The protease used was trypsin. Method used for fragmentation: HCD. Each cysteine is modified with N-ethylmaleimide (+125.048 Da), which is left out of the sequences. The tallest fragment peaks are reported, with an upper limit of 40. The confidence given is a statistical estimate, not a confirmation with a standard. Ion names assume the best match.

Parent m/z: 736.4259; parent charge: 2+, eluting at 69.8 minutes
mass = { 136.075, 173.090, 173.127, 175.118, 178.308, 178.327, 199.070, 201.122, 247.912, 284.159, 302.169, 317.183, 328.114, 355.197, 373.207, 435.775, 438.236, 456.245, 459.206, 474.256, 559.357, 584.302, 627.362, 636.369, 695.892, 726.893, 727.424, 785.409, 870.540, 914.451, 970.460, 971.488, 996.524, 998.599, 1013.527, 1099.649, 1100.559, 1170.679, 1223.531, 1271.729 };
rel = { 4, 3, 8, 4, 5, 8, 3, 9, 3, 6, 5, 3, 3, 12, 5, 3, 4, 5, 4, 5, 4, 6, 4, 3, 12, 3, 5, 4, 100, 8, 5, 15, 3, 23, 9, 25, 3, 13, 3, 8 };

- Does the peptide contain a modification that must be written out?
  No, none.

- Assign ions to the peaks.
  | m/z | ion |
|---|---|
| 173.090 | internal TA |
| 173.127 | a2 |
| 175.118 | y1 |
| 201.122 | b2 |
| 284.159 | b3-H2O |
| 302.169 | b3 |
| 355.197 | b4-H2O |
| 373.207 | b4 |
| 435.775 | y8++ |
| 456.245 | b5-H2O |
| 474.256 | b5 |
| 559.357 | y5 |
| 584.302 | b6-H2O |
| 627.362 | y12-H2O++ |
| 636.369 | y12++ |
| 727.424 | precursor-H2O++ |
| 870.540 | y8 |
| 996.524 | b10-H2O |
| 998.599 | y9 |
| 1099.649 | y10 |
| 1170.679 | y11 |
| 1271.729 | y12 |

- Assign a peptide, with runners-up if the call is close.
  1. SLTATQPTLTLLGR: 0.99

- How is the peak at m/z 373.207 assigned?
  The ion at m/z 373.207 is b4, corresponding to the first 4 residues (SLTA), charge 1+.